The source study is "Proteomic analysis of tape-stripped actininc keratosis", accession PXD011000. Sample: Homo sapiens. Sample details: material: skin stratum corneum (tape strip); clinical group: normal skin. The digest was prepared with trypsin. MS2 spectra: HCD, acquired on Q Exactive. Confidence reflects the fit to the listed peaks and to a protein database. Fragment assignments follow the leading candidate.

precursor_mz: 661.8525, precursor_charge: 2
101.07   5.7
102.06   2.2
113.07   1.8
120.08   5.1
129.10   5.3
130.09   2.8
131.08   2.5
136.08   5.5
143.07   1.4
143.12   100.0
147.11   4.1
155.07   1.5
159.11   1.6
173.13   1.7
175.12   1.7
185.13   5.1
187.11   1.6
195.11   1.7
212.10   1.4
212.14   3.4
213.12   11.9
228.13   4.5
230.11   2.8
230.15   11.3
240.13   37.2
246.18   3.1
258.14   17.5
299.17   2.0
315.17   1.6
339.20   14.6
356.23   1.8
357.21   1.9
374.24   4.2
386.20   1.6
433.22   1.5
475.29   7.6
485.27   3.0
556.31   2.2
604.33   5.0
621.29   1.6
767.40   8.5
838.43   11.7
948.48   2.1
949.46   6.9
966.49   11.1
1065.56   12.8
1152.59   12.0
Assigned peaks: 147.11: y1 +K, 246.18: y2 +V, 374.24: y3 +Q, 475.29: y4 +T, 604.33: y5 +E, 767.40: y6 +Y, 838.43: y7 +A, 966.49: y8 +Q, 1065.56: y9 +V, 1152.59: y10 +S, 258.14: b2 +(cam)-IS, 357.21: b3 +V, 485.27: b4 +Q, 556.31: b5 +A, 949.46: b8 +YET, 129.10: y1-H2O, 130.09: y1-NH3, 356.23: y3-H2O, 948.48: y8-H2O, 240.13: b2-H2O, 339.20: b3-H2O, 143.12: a1, 230.15: a2, 159.11: int SV-CO, 187.11: int SV, 212.10: int TQ-H2O, 228.13: int VQ, 230.11: int TQ, 299.17: int VQA, 315.17: int SVQ, 386.20: int SVQA, 101.07: Q immonium, 102.06: E immonium, 136.08: Y immonium
Suggested sequence: (cam)-ISVQAYETQVK 85%
PTMs: carbamidomethylation on the N-terminus | Formula: C58H95N15O20 | Calculated mass: 1321.6878 Da | Mass error: +2.0 ppm | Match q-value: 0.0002 | Taxon: Homo sapiens | Observed mass: 1321.690 Da